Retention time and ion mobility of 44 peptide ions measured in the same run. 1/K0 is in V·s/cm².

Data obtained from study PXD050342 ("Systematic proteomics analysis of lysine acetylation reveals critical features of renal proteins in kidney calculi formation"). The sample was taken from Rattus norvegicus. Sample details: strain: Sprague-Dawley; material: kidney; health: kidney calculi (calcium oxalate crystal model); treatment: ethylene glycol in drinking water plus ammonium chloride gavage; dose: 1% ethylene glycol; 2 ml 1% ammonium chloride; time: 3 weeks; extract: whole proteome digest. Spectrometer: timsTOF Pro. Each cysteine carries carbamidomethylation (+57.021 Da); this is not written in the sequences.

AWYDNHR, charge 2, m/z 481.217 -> 1/K0 0.830, RT 13.8 min
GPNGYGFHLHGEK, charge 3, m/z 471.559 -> 1/K0 0.770, RT 17.1 min
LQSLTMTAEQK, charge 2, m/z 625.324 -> 1/K0 0.966, RT 26.2 min
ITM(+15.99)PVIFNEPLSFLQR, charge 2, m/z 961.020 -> 1/K0 1.179, RT 80.4 min
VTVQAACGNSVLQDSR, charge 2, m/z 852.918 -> 1/K0 1.098, RT 30.1 min
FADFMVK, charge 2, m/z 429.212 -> 1/K0 0.777, RT 44.9 min
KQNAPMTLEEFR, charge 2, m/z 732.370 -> 1/K0 1.035, RT 35.8 min
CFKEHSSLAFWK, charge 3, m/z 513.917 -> 1/K0 0.793, RT 37.2 min
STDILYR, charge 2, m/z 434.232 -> 1/K0 0.791, RT 23.8 min
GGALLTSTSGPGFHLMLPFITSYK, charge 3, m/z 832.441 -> 1/K0 1.082, RT 80.7 min
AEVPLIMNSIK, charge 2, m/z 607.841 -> 1/K0 0.939, RT 61.0 min
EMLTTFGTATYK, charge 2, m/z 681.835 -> 1/K0 0.994, RT 47.1 min
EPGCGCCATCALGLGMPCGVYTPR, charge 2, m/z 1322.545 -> 1/K0 1.330, RT 66.1 min
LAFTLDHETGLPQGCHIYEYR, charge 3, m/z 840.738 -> 1/K0 1.019, RT 56.3 min
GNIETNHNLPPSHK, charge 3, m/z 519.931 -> 1/K0 0.823, RT 8.2 min
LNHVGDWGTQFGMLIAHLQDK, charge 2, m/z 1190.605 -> 1/K0 1.358, RT 79.1 min
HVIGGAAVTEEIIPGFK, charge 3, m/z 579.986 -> 1/K0 0.929, RT 62.0 min
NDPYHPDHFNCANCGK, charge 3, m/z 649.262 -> 1/K0 0.893, RT 12.4 min
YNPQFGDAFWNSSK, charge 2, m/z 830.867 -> 1/K0 1.081, RT 58.9 min
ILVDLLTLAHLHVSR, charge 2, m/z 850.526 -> 1/K0 1.191, RT 78.3 min
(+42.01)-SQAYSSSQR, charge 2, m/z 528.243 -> 1/K0 0.885, RT 9.6 min
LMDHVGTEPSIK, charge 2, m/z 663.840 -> 1/K0 1.024, RT 24.4 min
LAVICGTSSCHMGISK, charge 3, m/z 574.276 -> 1/K0 0.876, RT 33.2 min
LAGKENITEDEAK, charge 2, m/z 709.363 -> 1/K0 1.029, RT 9.8 min
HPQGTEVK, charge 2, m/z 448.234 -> 1/K0 0.785, RT 5.6 min
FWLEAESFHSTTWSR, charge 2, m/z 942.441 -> 1/K0 1.214, RT 64.7 min
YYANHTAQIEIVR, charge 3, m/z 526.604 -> 1/K0 0.851, RT 30.3 min
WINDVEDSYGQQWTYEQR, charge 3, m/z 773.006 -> 1/K0 0.939, RT 59.3 min
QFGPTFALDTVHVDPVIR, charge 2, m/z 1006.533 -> 1/K0 1.245, RT 75.8 min
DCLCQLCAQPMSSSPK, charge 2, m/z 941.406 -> 1/K0 1.164, RT 39.0 min
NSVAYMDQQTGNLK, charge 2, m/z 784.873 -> 1/K0 1.052, RT 27.1 min
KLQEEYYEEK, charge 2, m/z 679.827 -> 1/K0 1.025, RT 12.7 min
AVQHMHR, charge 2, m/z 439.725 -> 1/K0 0.810, RT 4.2 min
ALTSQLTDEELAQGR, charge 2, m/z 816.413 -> 1/K0 1.075, RT 40.5 min
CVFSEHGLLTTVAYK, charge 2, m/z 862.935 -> 1/K0 1.147, RT 54.8 min
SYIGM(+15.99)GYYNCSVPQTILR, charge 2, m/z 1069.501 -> 1/K0 1.232, RT 61.9 min
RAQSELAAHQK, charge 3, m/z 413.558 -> 1/K0 0.760, RT 6.3 min
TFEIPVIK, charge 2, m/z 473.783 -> 1/K0 0.878, RT 62.3 min
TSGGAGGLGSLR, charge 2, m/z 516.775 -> 1/K0 0.866, RT 20.4 min
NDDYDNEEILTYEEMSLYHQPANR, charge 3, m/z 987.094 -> 1/K0 1.184, RT 66.1 min
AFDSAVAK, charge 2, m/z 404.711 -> 1/K0 0.773, RT 13.5 min
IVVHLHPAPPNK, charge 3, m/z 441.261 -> 1/K0 0.845, RT 18.5 min
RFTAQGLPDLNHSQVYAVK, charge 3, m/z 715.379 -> 1/K0 1.026, RT 44.8 min
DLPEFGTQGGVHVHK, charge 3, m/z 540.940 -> 1/K0 0.850, RT 31.5 min